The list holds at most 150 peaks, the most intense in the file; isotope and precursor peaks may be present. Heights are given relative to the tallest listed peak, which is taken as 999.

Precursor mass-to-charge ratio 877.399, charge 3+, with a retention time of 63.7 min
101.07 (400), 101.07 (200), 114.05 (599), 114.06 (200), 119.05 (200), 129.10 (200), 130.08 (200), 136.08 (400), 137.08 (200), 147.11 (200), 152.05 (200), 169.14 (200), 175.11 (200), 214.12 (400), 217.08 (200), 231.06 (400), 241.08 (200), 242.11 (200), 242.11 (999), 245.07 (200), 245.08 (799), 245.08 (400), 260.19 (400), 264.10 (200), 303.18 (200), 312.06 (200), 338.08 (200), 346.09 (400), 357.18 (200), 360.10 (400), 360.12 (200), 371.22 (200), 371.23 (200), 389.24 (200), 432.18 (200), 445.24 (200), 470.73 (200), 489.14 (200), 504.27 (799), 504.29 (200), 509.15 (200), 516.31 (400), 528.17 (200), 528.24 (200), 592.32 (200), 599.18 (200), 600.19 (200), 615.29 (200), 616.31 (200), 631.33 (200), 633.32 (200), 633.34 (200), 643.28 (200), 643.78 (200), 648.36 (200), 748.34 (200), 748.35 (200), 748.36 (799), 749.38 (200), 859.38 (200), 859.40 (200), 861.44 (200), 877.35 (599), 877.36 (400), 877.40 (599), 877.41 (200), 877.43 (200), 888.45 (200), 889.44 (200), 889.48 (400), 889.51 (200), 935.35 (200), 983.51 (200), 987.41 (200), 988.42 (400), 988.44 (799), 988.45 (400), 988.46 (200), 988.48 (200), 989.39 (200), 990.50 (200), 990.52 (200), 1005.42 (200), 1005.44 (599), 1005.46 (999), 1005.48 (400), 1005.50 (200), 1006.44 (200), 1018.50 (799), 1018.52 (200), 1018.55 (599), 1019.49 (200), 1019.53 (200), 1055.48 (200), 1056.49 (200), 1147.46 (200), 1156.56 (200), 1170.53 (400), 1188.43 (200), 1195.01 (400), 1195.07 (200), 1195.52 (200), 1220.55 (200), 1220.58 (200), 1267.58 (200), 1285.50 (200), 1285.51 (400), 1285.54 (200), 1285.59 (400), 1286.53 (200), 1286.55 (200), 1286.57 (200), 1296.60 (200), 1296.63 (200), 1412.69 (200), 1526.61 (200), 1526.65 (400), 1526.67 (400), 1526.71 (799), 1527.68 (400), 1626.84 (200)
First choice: (+42.01)-AQPPRPAEEYDDDVQEDEDELK (fairly high)
PTMs: acetylation on the N-terminus; Bonds covered: 11 of 21; Neutral mass: 2629.175 Da; Residues whose order the peaks leave open: A1-Q2, P3-R5, P6-E8, Y10-D11, Q15-E16, E20-K22
Annotation: 136.08 = imm Y, 214.12 = a(2), 242.11 = b(2), 346.09 = DDD internal, 371.23 = y(3)-H2O, 389.24 = y(3), 489.14 = EDED internal, 504.27 = y(4), 509.15 = YDDD internal, 592.32 = b(5), 615.29 = y(5)-H2O, 633.32 = y(5), 748.34 = y(6), 859.38 = y(7)-H2O, 889.44 = b(8), 988.42 = y(8)-NH3, 990.50 = a(9), 1005.44 = y(8), 1018.50 = b(9), 1195.01 = y(20) 2+, 1296.60 = b(11), 1526.65 = b(13)

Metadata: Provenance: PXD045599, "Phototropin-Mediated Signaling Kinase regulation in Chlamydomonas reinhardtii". Sample species: Chlamydomonas reinhardtii. Proteins were digested with trypsin. Instrument | TripleTOF 5600.